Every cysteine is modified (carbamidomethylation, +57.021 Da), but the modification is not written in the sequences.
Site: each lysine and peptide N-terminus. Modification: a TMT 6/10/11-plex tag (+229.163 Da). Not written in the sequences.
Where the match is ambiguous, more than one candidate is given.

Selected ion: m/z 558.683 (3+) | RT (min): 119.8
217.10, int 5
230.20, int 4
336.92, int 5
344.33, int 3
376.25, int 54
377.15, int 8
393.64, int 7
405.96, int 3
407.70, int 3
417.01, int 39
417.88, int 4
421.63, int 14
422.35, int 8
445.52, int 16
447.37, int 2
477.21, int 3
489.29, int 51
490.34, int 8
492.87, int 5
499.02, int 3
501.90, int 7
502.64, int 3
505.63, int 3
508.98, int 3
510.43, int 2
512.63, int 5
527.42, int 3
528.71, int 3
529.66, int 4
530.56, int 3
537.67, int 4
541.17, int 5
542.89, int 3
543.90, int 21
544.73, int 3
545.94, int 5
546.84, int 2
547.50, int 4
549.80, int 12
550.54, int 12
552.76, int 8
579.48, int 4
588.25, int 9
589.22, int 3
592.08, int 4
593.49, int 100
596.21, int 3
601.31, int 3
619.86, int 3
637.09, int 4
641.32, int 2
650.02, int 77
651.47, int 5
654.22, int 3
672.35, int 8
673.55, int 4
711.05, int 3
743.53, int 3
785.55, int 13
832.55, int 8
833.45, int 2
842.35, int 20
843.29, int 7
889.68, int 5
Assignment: ATAGAALGPFVLK
Chance of being right: 0.99
Alternatives: none
Mods: only the fixed ones; Elemental formula: C73[13C]8H134N16[15N]2O19; Calculated monoisotopic mass: 1673.0282 Da; Taxon: Paratrimastix pyriformis; Order not fixed by the main ion series: A1-A6, P9-F10
Explained peaks:
mz,ion
376.25,y1
489.29,y2
588.25,y3
832.55,y5
417.01,y5++
445.52,y6++
501.90,y7++
672.35,b6
785.55,b7
842.35,b8
421.63,b8++
543.90,b10++
593.49,b11++
650.02,b12++
377.15,y1 iso1
490.34,y2 iso1
589.22,y3 iso1
833.45,y5 iso1
843.29,b8 iso1

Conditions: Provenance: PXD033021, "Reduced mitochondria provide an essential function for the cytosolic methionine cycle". Sample from Paratrimastix pyriformis. The sample: material: cells; tmt channels: differential centrifugation subcellular fractions (LOPIT). The protease here was trypsin. The instrument in this experiment was Orbitrap Fusion; ions were fragmented by CID. The fragment scans are low resolution (about ±0.5 m/z).